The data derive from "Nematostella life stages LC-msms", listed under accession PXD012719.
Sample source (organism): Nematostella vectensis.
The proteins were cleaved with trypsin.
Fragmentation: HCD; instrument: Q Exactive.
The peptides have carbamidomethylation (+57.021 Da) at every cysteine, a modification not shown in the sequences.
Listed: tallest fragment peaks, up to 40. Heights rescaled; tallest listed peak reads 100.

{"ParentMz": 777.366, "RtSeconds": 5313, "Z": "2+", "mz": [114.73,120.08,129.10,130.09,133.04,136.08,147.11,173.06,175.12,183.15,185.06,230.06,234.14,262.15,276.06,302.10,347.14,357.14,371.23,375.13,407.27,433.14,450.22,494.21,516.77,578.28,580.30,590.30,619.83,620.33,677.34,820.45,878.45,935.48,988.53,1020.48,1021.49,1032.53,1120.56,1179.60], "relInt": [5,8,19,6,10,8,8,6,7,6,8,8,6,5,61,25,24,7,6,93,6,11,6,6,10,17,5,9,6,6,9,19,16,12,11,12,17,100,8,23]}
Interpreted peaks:
120.08 imm(F)
133.04 a1
173.06 internal-DG
175.12 y1
262.15 y2
276.06 b2
347.14 a3
375.13 b3
516.77 y10++
590.30 y11++
820.45 y8
935.48 y9
1032.53 y10
1179.60 y11
Potential peptides: {"CDVFPDGSSTLISR": "confident"}
Modifications: only the fixed ones
Calculated mass: 1552.7192 Da
Intensity explained: 61%
Bonds covered: 7 of 13
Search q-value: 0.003
Residues the ladder does not order: C1-D2, G7-I12